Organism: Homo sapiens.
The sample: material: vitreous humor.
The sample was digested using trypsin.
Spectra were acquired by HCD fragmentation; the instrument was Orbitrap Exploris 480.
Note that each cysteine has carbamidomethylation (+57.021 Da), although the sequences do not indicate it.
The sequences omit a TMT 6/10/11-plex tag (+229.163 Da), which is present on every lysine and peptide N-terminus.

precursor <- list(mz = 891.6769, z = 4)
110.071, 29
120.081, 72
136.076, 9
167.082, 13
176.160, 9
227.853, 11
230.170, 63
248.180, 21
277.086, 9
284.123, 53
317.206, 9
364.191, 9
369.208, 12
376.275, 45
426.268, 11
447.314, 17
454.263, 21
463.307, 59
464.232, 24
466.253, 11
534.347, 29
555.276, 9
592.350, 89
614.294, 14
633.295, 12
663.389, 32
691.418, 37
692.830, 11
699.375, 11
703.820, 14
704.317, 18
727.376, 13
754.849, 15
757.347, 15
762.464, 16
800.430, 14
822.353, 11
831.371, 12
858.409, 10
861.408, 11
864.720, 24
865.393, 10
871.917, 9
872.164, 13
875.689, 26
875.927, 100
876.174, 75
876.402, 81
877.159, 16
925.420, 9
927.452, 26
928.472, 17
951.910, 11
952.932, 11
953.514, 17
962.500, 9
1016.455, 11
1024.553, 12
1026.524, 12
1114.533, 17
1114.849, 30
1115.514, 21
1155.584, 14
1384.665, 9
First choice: SHCIAEVENDEM[Oxidation]PADLPSLAADFVESKD
ID confidence: low
Other candidates: SHCIAEVENDEMPADLP[Oxidation]SLAADFVESKD [very low]; SHCIAEVENDEMP[Oxidation]ADLPSLAADFVESKD [very low]
Protein: Albumin (ALB, P02768)
Location: 311-338
Precursor neutral mass: 3562.678 Da
Peak identities (first sequence):
| m/z | ion |
|---|---|
| 953.514 | y6 |
| 317.206 | b1 |
| 454.263 | b2 |
| 614.294 | b3 |
| 727.376 | b4 |
| 364.191 | b4 2+ |
| 927.452 | b6 |
| 464.232 | b6 2+ |
| 1026.524 | b7 |
| 1155.584 | b8 |
| 692.830 | b10 2+ |
| 757.347 | b11 2+ |
| 822.353 | b12-NH3 2+ |
| 426.268 | a2 |
| 284.123 | PAD internal |
| 555.276 | PSLAAD internal |
| 110.071 | imm(H) |
| 120.081 | imm(F) |
| 230.170 | whole tag |